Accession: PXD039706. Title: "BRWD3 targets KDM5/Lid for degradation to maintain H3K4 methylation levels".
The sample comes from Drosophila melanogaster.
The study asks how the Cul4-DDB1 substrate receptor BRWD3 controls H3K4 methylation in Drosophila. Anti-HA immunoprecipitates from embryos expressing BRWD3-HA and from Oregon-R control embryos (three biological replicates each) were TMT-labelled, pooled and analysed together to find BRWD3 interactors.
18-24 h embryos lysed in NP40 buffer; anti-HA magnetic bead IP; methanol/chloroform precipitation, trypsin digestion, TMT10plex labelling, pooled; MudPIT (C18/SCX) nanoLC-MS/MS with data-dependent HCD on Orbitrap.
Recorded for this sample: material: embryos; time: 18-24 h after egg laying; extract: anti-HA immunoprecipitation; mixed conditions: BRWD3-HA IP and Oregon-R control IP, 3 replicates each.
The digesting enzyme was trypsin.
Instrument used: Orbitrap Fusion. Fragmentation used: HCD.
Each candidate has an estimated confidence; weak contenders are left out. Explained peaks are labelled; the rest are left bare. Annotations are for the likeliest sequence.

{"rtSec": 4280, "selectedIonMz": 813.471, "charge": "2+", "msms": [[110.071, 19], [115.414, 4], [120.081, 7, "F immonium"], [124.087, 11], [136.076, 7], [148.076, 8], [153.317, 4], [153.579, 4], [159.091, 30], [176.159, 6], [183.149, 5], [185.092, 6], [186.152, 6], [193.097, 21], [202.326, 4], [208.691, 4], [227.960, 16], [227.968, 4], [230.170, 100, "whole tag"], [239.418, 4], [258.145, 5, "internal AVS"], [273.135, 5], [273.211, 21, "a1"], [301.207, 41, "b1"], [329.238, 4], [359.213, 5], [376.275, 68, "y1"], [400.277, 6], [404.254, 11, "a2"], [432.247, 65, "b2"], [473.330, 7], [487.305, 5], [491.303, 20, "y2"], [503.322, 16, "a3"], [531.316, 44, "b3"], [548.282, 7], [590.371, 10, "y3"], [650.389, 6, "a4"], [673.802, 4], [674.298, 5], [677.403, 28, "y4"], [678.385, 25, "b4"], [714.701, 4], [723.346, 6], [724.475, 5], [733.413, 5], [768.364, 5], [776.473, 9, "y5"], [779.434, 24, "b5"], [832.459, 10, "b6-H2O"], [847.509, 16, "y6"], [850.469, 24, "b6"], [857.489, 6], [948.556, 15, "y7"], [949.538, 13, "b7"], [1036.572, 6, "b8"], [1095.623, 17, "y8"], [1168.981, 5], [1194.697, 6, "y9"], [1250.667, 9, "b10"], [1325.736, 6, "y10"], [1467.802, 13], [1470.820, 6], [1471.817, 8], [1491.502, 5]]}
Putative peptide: [+229.1629]-AMVFTAVSVDK[+229.1629]
P(correct): 0.99
Alternatives: n/a
Modified residues: a TMT 6/10/11-plex tag on the N-terminus and a TMT 6/10/11-plex tag on K11; Chemical formula: C68[13C]8H126N14[15N]2O20S; Monoisotopic mass: 1624.9264 Da; Matched intensity: 69%; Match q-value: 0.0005; Protein: Bleomycin hydrolase (Dmel\CG1440, X2JEJ0); Residues: 471-481; Organism: Drosophila melanogaster; Termini: one end was not made by the enzyme; Order not shown by the fragments: none